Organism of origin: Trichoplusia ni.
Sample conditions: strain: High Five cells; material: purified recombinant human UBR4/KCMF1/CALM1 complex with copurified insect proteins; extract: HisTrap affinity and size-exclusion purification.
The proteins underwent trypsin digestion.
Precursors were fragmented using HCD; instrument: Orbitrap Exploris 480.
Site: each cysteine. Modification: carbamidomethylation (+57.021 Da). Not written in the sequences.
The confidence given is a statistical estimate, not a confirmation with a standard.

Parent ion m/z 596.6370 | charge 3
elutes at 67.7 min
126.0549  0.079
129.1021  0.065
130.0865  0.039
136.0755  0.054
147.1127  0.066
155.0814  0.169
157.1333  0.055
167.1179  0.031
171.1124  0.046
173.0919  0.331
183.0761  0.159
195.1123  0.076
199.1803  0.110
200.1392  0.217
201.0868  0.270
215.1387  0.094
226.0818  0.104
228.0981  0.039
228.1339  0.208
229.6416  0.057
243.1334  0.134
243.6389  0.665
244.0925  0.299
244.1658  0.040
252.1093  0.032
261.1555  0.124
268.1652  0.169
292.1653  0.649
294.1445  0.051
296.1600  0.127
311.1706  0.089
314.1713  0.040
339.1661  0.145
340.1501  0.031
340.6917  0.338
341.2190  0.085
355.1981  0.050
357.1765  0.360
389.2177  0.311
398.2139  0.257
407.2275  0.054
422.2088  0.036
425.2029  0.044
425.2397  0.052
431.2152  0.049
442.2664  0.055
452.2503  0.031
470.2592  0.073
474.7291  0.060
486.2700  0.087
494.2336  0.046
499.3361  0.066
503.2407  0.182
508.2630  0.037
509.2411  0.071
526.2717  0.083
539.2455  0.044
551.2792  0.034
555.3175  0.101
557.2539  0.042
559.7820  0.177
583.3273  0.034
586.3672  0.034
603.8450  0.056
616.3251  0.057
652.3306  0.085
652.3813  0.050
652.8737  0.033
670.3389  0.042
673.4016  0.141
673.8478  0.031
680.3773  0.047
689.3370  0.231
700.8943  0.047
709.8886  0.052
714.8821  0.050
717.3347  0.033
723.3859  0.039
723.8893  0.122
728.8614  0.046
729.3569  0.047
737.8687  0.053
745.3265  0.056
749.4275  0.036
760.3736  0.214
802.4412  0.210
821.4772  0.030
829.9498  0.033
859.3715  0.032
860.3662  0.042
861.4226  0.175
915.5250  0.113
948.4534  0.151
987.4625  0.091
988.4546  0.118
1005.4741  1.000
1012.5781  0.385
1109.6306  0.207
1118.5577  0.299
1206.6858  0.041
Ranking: {"EAIENLIGSTAYQHNK": "99%"}
Calculated mass: 1786.8850 Da | Precursor error: +2.3 ppm | Intensity explained: 56% | Bond coverage: 13 of 15 | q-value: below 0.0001 | Organism: Trichoplusia ni | Precursor neutral mass: 1786.889 Da | Residues whose order the peaks leave open: E1-A2, E4-N5
Explained peaks: y(1) = 147.1127; y(2) = 261.1555; y(3) = 398.2139; y(4) = 526.2717; y(5) = 689.3370; y(6) = 760.3736; y(7) = 861.4226; y(7)++ = 431.2152; y(8) = 948.4534; y(8)++ = 474.7291; y(9) = 1005.4741; y(9)++ = 503.2407; y(10) = 1118.5577; y(10)++ = 559.7820; y(11)++ = 616.3251; y(13)++ = 737.8687; b(2) = 201.0868; b(3) = 314.1713; b(5) = 557.2539; b(6) = 670.3389; y(1)-H2O = 129.1021; y(1)-NH3 = 130.0865; y(4)-H2O = 508.2630; y(4)-NH3 = 509.2411; y(7)-H2O++ = 422.2088; y(9)-H2O = 987.4625; y(9)-NH3 = 988.4546; y(9)-H2O++ = 494.2336; y(13)-H2O++ = 728.8614; y(13)-NH3++ = 729.3569; b(2)-H2O = 183.0761; b(3)-H2O = 296.1600; b(4)-H2O = 425.2029; b(5)-H2O = 539.2455; b(6)-H2O = 652.3306; a(2) = 173.0919; int(IG) = 171.1124; int(NL-CO) = 200.1392; int(IE-CO) = 215.1387; int(EN-H2O) = 226.0818; int(NL) = 228.1339; int(IE) = 243.1334; int(EN) = 244.0925; int(HN) = 252.1093; int(IEN-H2O) = 339.1661; int(NLI) = 341.2190; int(IEN) = 357.1765; int(IENL) = 470.2592; Y immonium = 136.0755